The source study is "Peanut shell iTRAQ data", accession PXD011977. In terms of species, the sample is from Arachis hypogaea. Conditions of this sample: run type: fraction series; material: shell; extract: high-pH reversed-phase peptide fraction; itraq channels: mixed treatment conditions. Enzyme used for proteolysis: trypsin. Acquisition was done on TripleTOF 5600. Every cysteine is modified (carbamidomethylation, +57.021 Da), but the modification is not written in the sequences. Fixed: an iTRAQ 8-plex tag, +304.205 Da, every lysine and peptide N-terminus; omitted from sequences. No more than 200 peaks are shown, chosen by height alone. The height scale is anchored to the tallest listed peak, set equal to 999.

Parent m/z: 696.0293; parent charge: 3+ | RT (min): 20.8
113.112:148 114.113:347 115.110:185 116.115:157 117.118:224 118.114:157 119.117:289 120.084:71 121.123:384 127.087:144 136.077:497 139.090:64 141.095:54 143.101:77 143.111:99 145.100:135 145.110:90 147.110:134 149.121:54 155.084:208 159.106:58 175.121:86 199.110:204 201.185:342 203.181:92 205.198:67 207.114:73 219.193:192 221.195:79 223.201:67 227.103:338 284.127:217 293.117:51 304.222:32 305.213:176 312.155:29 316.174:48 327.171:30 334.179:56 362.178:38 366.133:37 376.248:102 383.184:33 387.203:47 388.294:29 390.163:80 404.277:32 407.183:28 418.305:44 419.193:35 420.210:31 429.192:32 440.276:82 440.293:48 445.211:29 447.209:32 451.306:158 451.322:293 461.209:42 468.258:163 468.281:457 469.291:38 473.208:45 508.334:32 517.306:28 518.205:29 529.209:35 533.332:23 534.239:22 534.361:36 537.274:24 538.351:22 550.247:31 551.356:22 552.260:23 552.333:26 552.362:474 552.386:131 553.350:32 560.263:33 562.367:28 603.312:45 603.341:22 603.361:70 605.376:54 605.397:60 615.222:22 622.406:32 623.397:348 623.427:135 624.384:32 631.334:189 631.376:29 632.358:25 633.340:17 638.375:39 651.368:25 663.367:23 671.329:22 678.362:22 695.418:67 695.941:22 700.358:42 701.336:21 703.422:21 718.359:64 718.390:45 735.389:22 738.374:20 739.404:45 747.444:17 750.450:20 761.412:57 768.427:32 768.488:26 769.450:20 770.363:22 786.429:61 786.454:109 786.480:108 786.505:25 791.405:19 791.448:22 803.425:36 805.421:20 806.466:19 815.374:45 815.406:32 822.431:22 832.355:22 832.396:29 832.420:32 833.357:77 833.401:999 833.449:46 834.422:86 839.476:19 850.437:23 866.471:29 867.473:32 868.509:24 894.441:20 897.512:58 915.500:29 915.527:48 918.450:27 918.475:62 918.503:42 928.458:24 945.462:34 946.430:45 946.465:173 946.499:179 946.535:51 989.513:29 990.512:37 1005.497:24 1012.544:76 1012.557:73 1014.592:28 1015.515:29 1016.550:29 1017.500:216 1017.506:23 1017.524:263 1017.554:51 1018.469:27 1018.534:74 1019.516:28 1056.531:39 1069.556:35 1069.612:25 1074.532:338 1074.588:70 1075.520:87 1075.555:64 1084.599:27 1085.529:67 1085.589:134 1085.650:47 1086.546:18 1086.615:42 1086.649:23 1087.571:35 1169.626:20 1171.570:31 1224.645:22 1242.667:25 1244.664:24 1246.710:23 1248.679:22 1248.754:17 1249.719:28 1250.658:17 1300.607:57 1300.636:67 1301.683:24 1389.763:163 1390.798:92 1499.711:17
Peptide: YYSDLAGPEYATK
Confidence: firm, 99%
Alternatives: none
Molecular formula: C82[13C]14H144N20[15N]2O29
Calculated monoisotopic mass: 2085.0880 Da
Explained intensity: 44%
Bond coverage: 12 of 12
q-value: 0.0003
Protein match: Mitochondrial phosphate carrier protein (Ahy_B06g084556, A0A444YS77)
Taxon: Arachis hypogaea
Precursor neutral mass: 2085.066 Da
Stretches of unproven order: none
Annotated peaks: tag reporter = 113.112, tag reporter = 114.113, tag reporter = 115.110, tag reporter = 116.115, tag reporter = 117.118, tag reporter = 118.114, tag reporter = 119.117, imm. Y = 136.077, int. PE = 227.103, tag ion = 305.213, int. PEY = 390.163, a1 = 440.276, y1 = 451.322, b1 = 468.281, y2-H2O = 534.361, y2 = 552.362, a2 = 603.341, y3-H2O = 605.397, y3 = 623.397, b2 = 631.334, b3-H2O = 700.358, b3 = 718.359, y4-NH3 = 769.450, y4 = 786.454, b4-H2O = 815.374, b4 = 833.401, y5-H2O = 897.512, y5 = 915.527, b5-H2O = 928.458, b5 = 946.499, y6 = 1012.557, b6 = 1017.524, b6 13C = 1018.534, b7-H2O = 1056.531, b7 = 1074.532, b8 = 1171.570, b9 = 1300.636